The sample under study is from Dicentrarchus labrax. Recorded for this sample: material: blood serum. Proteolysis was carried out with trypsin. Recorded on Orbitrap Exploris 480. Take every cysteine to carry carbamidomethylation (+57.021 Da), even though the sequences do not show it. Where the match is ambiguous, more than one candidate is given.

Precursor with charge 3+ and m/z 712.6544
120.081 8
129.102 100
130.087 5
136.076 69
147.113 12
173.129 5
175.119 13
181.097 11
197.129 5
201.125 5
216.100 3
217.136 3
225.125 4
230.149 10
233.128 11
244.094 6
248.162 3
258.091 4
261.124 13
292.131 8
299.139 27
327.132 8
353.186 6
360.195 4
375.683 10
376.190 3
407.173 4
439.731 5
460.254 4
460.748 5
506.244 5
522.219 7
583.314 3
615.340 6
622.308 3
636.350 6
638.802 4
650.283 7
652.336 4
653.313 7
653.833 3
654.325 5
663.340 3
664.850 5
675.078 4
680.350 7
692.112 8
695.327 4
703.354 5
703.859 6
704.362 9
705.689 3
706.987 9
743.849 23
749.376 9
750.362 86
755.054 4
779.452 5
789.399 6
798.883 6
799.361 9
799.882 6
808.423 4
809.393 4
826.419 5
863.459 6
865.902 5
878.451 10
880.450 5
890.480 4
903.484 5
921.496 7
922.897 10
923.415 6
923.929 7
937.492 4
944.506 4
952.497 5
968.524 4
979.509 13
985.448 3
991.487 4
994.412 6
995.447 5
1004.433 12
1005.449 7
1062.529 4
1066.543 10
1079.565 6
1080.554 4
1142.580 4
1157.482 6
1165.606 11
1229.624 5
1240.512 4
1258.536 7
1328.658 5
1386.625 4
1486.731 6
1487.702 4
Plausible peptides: not identified